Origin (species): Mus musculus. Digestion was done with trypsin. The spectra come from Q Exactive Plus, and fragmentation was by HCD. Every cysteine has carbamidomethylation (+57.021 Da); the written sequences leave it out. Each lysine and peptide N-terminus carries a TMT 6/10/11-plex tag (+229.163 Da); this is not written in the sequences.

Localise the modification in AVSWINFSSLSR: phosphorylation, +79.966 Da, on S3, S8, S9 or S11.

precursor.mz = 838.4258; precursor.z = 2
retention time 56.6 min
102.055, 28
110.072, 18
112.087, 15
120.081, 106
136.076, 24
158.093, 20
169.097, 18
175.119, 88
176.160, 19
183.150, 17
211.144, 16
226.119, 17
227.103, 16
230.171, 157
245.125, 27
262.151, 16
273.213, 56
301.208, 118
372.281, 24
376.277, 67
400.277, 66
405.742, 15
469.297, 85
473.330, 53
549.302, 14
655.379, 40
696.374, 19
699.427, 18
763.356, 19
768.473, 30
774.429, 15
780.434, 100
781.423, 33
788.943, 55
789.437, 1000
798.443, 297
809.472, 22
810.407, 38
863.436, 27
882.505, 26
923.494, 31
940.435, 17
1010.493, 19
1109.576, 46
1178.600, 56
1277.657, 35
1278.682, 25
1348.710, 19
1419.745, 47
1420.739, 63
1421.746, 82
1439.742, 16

For y7 at 810.407, y8 at 923.494 and y9 at 1109.576, S3 gives a match and placement on S8 gives none. The signal assigned to y7 at 810.407, y8 at 923.494 and y9 at 1109.576 is compatible with S3 and not with S9. The assignment to S3 agrees with y7 at 810.407, y8 at 923.494 and y9 at 1109.576, while the assignment to S11 does not. The site turns out to be S3: AVS[Phospho]WINFSSLSR.

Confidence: 99%
Ion assignments:
175.119 y1
262.151 y2
549.302 y5
696.374 y6
810.407 y7
923.494 y8
1109.576 y9
301.208 b1
400.277 b2
158.093 y1-NH3
245.125 y2-NH3
1178.600 y10-H3PO4
1277.657 y11-H3PO4
469.297 b3-H3PO4
655.379 b4-H3PO4
882.505 b6-H3PO4
273.213 a1
372.281 a2
789.437 precursor-H3PO4^2
112.087 imm(R-NH3)
120.081 imm(F)
230.171 whole tag